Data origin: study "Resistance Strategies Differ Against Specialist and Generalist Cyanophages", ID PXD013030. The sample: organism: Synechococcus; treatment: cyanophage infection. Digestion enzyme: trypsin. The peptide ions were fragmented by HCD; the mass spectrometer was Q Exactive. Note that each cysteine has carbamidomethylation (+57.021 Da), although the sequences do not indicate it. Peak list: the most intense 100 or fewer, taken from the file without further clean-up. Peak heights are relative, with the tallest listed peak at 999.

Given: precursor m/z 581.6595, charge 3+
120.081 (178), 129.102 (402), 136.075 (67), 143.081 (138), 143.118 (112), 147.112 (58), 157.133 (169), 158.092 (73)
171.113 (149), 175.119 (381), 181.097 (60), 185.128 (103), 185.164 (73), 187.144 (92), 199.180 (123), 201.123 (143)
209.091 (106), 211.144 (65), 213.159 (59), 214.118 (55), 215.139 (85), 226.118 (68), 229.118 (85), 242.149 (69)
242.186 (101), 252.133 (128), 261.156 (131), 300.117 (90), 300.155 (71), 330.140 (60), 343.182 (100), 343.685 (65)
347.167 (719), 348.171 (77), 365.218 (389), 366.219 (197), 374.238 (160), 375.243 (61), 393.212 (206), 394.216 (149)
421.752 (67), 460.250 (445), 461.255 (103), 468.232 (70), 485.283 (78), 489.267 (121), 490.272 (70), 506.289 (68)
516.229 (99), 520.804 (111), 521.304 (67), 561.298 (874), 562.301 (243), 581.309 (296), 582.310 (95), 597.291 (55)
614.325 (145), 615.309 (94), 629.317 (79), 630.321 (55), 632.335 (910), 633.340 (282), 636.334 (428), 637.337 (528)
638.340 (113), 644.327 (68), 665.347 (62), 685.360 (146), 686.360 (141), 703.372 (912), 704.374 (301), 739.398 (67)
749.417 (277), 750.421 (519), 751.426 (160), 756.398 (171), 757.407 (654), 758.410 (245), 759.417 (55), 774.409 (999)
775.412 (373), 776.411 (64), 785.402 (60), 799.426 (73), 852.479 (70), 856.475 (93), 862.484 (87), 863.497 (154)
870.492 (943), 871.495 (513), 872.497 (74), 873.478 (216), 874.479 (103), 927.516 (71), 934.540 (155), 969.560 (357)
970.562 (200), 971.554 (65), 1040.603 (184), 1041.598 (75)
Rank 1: LKITDDALVAAATLGDR, probability 98%
PTMs: none
Bonds covered: 11 of 16
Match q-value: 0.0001
Measured neutral mass: 1741.957 Da
Residues the ladder does not order: L1-K2, I3-T4, D5-A7, G15-D16
Fragment ions:
| m/z | ion |
|---|---|
| 774.409 | y8 |
| 870.492 | b8 |
| 703.372 | y7 |
| 632.335 | y6 |
| 561.298 | y5 |
| 347.167 | y3 |
| 757.407 | b7 |
| 871.495 | b8 13C |
| 460.250 | y4 |
| 175.119 | y1 |
| 775.412 | y8 13C |
| 969.560 | b9 |
| 704.374 | y7 13C |
| 633.340 | y6 13C |
| 758.410 | b7 13C |
| 562.301 | y5 13C |
| 873.478 | y9 |
| 970.562 | b9 13C |
| 1040.603 | b10 |
| 756.398 | y8-H2O |
| 157.133 | internal AL-CO |
| 171.113 | internal VA |
| 685.360 | y7-H2O |
| 614.325 | y6-H2O |
| 143.081 | internal AA |
| 143.118 | internal VA-CO |
| 520.804 | b10^2 |
| 874.479 | y9 13C |
| 185.128 | internal AL |
| 461.255 | y4 13C |
| 242.186 | b2 |
| 343.182 | y7-H2O^2 |
| 615.309 | y6-NH3 |
| 187.144 | internal IT-CO |
| 215.139 | internal IT |
| 485.283 | b9^2 |
| 348.171 | y3 13C |
| 1041.598 | b10 13C |
| 872.497 | b8 13C2 |
| 185.164 | internal LV-CO |
| 158.092 | y1-NH3 |
| 300.155 | internal DAL |
| 852.479 | b8-H2O |
| 242.149 | internal VAA |
| 644.327 | y13^2 |
| 739.398 | b7-H2O |
| 521.304 | b10^2 13C |
| 343.685 | y7-H2O^2 13C |
| 776.411 | y8 13C2 |
| 330.140 | y3-NH3 |
| 213.159 | internal LV |
| 214.118 | internal AAA |
| 759.417 | b7 13C2 |